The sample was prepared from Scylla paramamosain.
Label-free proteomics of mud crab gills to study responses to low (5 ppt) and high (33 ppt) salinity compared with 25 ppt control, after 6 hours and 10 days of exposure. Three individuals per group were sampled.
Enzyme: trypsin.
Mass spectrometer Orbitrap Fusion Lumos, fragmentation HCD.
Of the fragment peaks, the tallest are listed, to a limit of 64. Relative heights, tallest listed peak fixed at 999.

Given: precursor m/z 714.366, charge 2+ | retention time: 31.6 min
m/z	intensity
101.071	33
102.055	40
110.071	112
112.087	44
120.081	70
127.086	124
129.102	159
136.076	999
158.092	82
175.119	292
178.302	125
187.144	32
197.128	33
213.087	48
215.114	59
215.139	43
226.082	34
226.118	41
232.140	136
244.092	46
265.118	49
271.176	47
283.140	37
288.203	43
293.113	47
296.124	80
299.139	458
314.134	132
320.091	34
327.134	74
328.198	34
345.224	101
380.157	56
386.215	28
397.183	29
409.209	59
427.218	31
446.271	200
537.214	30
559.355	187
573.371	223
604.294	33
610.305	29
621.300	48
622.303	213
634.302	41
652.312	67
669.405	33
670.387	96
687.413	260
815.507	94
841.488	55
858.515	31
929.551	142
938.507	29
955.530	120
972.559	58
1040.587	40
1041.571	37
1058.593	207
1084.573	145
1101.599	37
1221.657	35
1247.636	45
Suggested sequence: YYENK(carb)QLTLGR (highly likely); alternatively (carb)-YYENKQLTLGR (less likely)
The site of the modification is ambiguous.
Modified residues: carbamylation on K5
Chemical formula: C63H98N18O20
Theoretical neutral mass: 1426.7205 Da
Matched intensity: 61%
Backbone bonds with an ion: 9 of 10
Source protein: NADH dehydrogenase [ubiquinone] 1 alpha subcomplex subunit 12 (O3P69_009605, A0AAW0SU73)
Protein positions: 51-61
Taxon: Scylla paramamosain
Peaks accounted for, assuming the first: immonium Y 136.076 | a_2 299.139 | y_1 175.119 | y_6 687.413 | y_4 446.271 | y_5 559.355 | y_9-NH3 1084.573 | y_2 232.140 | y_8-NH3 955.530 | y_3 345.224 | y_6-NH3 670.387 | y_1-NH3 158.092 | b_2 327.134 | y_2-NH3 215.114 | y_8 972.559 | y_7-NH3 841.488 | internal YE-CO 265.118 | internal YE 293.113 | y_5-H2O²⁺ 271.176 | internal EN 244.092 | y_10-NH3 1247.636 | immonium R-NH3 112.087 | internal LT 215.139 | immonium E 102.055 | y_9 1101.599 | internal EN-H2O 226.082 | y_3-NH3 328.198 | y_6-H2O 669.405 | immonium Q 101.071 | internal LT-H2O 197.128 | internal LT-CO 187.144 | y_7 858.515